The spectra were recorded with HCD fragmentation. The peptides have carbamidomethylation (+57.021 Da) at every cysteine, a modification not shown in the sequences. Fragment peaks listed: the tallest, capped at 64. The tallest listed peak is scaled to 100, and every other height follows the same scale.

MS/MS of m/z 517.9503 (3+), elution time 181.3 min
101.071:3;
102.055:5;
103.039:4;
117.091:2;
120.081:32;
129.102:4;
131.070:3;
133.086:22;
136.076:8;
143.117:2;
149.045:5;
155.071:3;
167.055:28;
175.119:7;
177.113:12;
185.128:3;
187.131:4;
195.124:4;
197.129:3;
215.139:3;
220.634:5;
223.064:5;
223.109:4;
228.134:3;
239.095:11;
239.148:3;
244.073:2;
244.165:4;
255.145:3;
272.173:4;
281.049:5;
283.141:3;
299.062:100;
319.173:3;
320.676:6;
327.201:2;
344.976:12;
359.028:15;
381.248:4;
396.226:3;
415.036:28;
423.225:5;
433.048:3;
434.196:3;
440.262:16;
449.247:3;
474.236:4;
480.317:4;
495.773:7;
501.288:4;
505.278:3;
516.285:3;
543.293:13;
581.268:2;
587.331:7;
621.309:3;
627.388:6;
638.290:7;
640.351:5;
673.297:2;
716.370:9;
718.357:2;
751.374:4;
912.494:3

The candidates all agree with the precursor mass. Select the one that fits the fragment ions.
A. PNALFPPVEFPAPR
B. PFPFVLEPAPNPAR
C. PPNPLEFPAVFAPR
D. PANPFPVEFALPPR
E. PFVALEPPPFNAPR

The answer is A.

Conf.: 99%
Identified fragments: 102.055 is immonium E; 120.081 is immonium F; 175.119 is y1; 220.634 is y4^2+; 255.145 is a3; 272.173 is y2; 283.141 is b3; 396.226 is b4; 423.225 is internal PPVE; 440.262 is y4; 505.278 is y9^2+; 543.293 is b5; 587.331 is y5; 640.351 is b6; 716.370 is y6; 912.494 is y8